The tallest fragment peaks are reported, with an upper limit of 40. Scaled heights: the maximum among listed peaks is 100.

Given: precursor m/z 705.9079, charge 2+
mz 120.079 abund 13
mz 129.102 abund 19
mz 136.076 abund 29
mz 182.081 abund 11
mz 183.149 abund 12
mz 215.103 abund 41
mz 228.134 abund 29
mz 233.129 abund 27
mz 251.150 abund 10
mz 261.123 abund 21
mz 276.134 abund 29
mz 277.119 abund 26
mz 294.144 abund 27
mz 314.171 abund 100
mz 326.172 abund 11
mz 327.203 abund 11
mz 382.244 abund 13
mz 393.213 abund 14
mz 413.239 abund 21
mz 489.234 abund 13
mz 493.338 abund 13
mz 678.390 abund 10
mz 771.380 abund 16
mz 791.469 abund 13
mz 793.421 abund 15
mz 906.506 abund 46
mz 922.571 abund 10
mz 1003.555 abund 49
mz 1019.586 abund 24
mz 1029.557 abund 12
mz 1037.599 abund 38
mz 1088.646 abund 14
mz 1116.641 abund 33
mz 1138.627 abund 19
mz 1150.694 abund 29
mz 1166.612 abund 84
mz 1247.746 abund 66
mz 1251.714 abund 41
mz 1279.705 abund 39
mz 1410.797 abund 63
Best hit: YPLDGEKILHIL
Certainty: 0.99
Competing matches: none in contention
Precursor mass error: +6.7 ppm
Cleavages seen: 7 of 11
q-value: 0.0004
Protein: Actin-related protein 10 (ACTR10, Q9NZ32)
Protein positions: 248-259
Protein's organism: Homo sapiens
Neutral mass: 1409.801 Da
Order taken from the database: G5-L9
Annotation:
| m/z | ion |
|---|---|
| 136.076 | imm Y |
| 233.129 | a2 |
| 261.123 | b2 |
| 326.172 | int PLD |
| 382.244 | y3 |
| 489.234 | b4 |
| 922.571 | y8 |
| 1019.586 | y9-H2O |
| 1029.557 | b9 |
| 1037.599 | y9 |
| 1138.627 | a10 |
| 1150.694 | y10 |
| 1166.612 | b10 |
| 1247.746 | y11 |
| 1251.714 | a11 |
| 1279.705 | b11 |
| 1410.797 | precursor |

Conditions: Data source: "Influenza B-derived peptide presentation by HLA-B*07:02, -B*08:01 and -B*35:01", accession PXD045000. Organism: Homo sapiens. The experiment did not involve protease digestion of the sample. Mass spectrometer used: Q Exactive.